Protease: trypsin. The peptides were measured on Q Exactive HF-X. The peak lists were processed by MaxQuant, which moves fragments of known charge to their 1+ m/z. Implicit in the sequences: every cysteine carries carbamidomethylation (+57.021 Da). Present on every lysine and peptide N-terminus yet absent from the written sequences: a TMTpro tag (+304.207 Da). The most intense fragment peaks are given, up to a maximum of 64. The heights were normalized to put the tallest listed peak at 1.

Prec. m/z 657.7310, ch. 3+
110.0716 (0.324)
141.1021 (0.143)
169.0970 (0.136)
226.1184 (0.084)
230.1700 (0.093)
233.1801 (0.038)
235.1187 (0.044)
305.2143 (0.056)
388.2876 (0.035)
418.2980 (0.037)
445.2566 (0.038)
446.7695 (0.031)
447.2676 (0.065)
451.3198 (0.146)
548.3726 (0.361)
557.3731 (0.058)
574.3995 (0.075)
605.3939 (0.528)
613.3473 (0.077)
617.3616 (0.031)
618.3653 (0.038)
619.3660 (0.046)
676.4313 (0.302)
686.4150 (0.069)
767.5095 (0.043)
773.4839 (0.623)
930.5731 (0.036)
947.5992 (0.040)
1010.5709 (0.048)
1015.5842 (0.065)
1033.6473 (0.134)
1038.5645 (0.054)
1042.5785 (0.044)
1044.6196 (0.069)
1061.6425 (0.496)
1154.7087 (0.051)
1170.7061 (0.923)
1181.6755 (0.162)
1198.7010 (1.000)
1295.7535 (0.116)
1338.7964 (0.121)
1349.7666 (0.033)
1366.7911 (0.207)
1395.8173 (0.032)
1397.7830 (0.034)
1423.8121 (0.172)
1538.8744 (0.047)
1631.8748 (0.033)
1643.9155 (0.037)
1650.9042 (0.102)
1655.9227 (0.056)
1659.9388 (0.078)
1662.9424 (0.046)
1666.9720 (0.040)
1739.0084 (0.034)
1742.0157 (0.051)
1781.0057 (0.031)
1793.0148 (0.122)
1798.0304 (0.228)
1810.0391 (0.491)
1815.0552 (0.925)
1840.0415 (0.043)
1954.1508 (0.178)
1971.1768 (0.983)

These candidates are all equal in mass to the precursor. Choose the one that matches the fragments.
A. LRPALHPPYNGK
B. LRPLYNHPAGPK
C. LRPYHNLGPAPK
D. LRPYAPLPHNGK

The answer is B. The number of matched b and y ions is 4 for A, 14 for B, 8 for C and 4 for D.

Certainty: 0.99
Peak identities: 110.0716 = Imm-H; 141.1021 = int. PA-CO; 169.0970 = int. PA; 226.1184 = int. PAG; 235.1187 = int. HP; 305.2143 = whole tag; 418.2980 = b1; 451.3198 = y1; 548.3726 = y2; 557.3731 = b2-NH3; 574.3995 = b2; 605.3939 = y3; 676.4313 = y4; 767.5095 = b4-NH3; 773.4839 = y5; 930.5731 = b5-NH3; 947.5992 = b5; 1033.6473 = a6; 1044.6196 = b6-NH3; 1061.6425 = b6; 1170.7061 = a7; 1181.6755 = b7-NH3; 1198.7010 = b7; 1295.7535 = b8; 1338.7964 = a9; 1349.7666 = b9-NH3; 1366.7911 = b9; 1395.8173 = a10; 1397.7830 = y10; 1423.8121 = b10; 1971.1768 = prec